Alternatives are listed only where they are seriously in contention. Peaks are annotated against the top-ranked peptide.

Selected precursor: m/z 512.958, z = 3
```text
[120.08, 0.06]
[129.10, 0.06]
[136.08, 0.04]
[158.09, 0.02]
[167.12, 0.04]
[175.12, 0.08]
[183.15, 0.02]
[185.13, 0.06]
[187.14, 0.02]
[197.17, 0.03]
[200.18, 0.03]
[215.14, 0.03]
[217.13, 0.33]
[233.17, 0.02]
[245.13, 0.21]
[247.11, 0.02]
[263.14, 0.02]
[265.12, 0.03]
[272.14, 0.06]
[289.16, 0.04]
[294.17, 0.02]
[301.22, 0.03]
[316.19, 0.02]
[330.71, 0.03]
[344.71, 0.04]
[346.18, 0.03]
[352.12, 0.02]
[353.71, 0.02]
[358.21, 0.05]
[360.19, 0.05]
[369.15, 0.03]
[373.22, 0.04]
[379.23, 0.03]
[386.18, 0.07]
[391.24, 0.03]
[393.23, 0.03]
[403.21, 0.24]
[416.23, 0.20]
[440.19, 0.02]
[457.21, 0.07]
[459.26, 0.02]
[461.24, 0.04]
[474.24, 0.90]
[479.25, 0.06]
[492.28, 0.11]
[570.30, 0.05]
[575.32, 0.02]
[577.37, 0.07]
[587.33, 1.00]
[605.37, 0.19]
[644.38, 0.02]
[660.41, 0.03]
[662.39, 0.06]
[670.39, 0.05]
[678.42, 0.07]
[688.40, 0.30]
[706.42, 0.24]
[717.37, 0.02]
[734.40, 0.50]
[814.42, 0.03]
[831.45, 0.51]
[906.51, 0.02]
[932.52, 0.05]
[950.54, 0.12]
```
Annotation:
m/z 175.12: y1
m/z 289.16: y2
m/z 403.21: y3
m/z 474.24: y4
m/z 587.33: y5
m/z 294.17: y5²⁺
m/z 734.40: y6
m/z 831.45: y7
m/z 416.23: y7²⁺
m/z 391.24: b3
m/z 492.28: b4
m/z 605.37: b5
m/z 706.42: b6
m/z 353.71: b6²⁺
m/z 950.54: b8
m/z 158.09: y1-NH3
m/z 272.14: y2-NH3
m/z 386.18: y3-NH3
m/z 457.21: y4-NH3
m/z 570.30: y5-NH3
m/z 717.37: y6-NH3
m/z 814.42: y7-NH3
m/z 373.22: b3-H2O
m/z 688.40: b6-H2O
m/z 344.71: b6-H2O²⁺
m/z 393.23: b7-H2O²⁺
m/z 932.52: b8-H2O
m/z 200.18: a2
m/z 577.37: a5
m/z 678.42: a6
m/z 185.13: int(LA)
m/z 187.14: int(TL-CO)
m/z 215.14: int(TL)
m/z 217.13: int(PF-CO)
m/z 245.13: int(PF)
m/z 247.11: int(YT-H2O)
m/z 263.14: int(VY)
m/z 265.12: int(YT)
m/z 316.19: int(TLT)
m/z 346.18: int(TPF)
m/z 358.21: int(PFL)
m/z 459.26: int(LTPF)
m/z 479.25: int(YTLT)
m/z 120.08: immonium F
m/z 136.08: immonium Y
Candidate peptides:
1. KVYTLTPFLANNR (99%)
PTMs: none; Protein: Beta-arrestin-1 (ARRB1, P49407); Neutral mass: 1535.852 Da; Order not shown by the fragments: K1-Y3

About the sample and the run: Taxon: Homo sapiens. Fragmentation = HCD.